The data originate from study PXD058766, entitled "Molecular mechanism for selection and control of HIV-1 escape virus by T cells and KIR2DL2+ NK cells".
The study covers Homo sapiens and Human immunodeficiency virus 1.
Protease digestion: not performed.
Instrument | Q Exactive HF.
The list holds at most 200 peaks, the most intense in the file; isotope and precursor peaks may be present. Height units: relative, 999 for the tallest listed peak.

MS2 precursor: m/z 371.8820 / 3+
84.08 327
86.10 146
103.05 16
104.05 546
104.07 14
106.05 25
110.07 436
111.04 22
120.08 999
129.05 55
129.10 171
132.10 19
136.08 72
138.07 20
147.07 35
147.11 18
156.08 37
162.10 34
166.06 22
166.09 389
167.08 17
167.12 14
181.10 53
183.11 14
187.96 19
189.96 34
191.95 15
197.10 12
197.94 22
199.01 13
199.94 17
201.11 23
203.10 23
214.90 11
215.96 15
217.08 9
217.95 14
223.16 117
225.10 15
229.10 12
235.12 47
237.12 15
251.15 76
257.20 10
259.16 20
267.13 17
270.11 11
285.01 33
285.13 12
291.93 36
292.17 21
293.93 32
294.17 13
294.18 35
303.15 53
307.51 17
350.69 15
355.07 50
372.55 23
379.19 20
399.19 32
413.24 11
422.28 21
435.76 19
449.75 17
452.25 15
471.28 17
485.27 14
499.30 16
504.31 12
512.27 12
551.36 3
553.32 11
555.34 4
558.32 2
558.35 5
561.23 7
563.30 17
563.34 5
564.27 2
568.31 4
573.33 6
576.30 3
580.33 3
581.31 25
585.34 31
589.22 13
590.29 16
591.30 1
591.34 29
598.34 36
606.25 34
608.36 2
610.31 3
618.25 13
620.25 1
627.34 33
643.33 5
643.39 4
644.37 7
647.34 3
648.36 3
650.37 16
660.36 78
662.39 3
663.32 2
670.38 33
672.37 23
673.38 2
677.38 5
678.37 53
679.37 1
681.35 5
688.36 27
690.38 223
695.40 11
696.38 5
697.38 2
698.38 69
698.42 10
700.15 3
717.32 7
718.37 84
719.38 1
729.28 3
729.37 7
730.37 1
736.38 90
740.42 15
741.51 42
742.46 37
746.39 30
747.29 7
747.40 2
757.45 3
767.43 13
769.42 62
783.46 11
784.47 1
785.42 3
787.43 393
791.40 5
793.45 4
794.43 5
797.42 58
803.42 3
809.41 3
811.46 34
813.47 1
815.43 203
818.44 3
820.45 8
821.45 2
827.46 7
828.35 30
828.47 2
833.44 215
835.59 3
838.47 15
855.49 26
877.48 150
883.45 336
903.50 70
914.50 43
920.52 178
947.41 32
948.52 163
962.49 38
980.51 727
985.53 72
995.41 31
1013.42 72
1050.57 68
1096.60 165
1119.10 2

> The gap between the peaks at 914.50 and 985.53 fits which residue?
The difference is 71.03, which corresponds to alanine (A), residue mass 71.04.

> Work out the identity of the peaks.
y1 +F at 166.09, y2 +K at 294.18, y3 +K at 422.28, y4 +Y at 585.34, y5 +L at 698.42, y6 +E at 827.46, y7 +S at 914.50, y8 +A at 985.53, b7 at 820.45, y4-NH3 at 568.31, b2-NH3 at 183.11, b4-NH3 at 399.19, b5-NH3 at 512.27, immonium K-NH3 at 84.08, immonium L/I at 86.10, immonium F at 120.08, immonium Y at 136.08, y6 13C at 828.47

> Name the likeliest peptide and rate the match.
KASELYKKF (prob. 0.99)
Likely co-fragmented peptide: MPHRISSHF [z=3] - b2 at 229.10, y2 at 303.15, y5 at 590.29, y6 at 746.39, b7 at 809.41, y7 at 883.45, y8 at 980.51